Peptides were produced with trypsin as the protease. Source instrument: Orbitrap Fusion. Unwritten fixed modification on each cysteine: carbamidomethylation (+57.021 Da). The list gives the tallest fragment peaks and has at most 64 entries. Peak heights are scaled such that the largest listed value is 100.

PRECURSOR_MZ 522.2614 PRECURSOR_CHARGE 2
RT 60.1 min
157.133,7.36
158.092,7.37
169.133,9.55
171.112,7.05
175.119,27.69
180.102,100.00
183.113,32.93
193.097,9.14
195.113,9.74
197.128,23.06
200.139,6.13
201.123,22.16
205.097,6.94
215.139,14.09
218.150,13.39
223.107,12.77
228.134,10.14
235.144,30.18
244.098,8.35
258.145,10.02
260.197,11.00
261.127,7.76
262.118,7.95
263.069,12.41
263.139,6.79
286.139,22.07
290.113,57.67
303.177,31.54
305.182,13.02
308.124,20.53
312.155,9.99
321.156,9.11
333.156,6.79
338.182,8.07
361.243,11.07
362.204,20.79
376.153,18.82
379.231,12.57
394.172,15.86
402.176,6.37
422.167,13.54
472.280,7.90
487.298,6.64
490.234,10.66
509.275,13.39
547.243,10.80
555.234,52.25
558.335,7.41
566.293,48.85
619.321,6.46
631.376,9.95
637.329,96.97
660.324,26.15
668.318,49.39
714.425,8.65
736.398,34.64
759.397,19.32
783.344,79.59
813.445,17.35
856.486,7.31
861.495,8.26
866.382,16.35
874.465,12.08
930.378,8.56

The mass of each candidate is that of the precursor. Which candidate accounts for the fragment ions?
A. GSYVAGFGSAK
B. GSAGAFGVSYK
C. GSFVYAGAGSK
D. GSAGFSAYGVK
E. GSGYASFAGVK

A fits best. b and y ions matched to peaks: 8 for A, 0 for B, 1 for C, 0 for D and 0 for E.

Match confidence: 0.99
Marked peaks: 200.139 y2-H2O, 201.123 y2-NH3, 218.150 y2, 228.134 internal VAG, 262.118 internal GFG, 290.113 b3-H2O, 305.182 y3, 308.124 b3, 333.156 internal AGFG, 362.204 y4, 509.275 y5, 566.293 y6, 619.321 y7-H2O, 637.329 y7, 736.398 y8
Likely also present: LM(ox)DLGCYR/2 at m/z 522.24, with 175.119 y1, 261.127 b2, 338.182 y2, 376.153 b3, 555.234 y4, 668.318 y5, 783.344 y6, 930.378 y7